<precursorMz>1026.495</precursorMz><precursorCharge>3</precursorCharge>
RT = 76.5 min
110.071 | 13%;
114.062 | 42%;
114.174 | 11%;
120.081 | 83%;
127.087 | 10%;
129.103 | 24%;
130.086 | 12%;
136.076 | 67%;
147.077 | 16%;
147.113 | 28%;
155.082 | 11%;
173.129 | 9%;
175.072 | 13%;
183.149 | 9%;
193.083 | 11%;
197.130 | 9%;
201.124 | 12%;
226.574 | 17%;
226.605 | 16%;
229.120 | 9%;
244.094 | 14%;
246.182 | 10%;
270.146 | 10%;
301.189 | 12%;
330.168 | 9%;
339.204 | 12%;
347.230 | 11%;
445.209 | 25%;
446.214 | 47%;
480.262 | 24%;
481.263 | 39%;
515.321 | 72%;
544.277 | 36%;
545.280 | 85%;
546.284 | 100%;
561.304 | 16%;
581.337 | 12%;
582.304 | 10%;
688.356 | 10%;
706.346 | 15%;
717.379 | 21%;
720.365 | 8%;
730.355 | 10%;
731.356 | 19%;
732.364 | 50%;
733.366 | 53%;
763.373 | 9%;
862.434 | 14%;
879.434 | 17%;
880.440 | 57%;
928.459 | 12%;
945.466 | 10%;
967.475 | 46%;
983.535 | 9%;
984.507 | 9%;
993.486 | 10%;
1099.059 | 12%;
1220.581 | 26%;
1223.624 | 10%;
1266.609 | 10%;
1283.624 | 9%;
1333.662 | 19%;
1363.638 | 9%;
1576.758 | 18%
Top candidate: YSVEQVGVTVEFYGGELN(-17.03)GVSYSDPATVK
Certainty: 40%
Observed mass: 3076.463 Da
Matched peaks: Imm-F = 120.08 | y1-H2O+ = 129.10 | y1-NH3+ = 130.09 | Imm-Y = 136.08 | y1+ = 147.11 | y4-NH3++ = 201.12 | internal GGE = 244.09 | y2+ = 246.18 | internal PAT = 270.15 | internal TVE = 330.17 | y3+ = 347.23 | y5+ = 515.32 | b6+ = 706.35 | y7+ = 717.38 | b8+ = 862.43 | y8+ = 880.44 | b9-H2O+ = 945.47 | y9+ = 967.48 | y12+ = 1220.58 | y13+ = 1333.66 | y16+ = 1576.76

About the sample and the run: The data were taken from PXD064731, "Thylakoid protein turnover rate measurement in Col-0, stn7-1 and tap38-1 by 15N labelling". Derived from Arabidopsis thaliana. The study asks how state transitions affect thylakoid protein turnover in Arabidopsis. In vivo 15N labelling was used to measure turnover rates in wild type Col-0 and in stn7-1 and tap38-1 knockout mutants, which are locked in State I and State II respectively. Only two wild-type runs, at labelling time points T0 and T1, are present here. The sample: strain: Col-0; genotype: wild type; treatment: 15N metabolic labelling. Proteins were subjected to digestion with trypsin. Acquisition details: instrument Orbitrap Exploris 240, fragmentation HCD.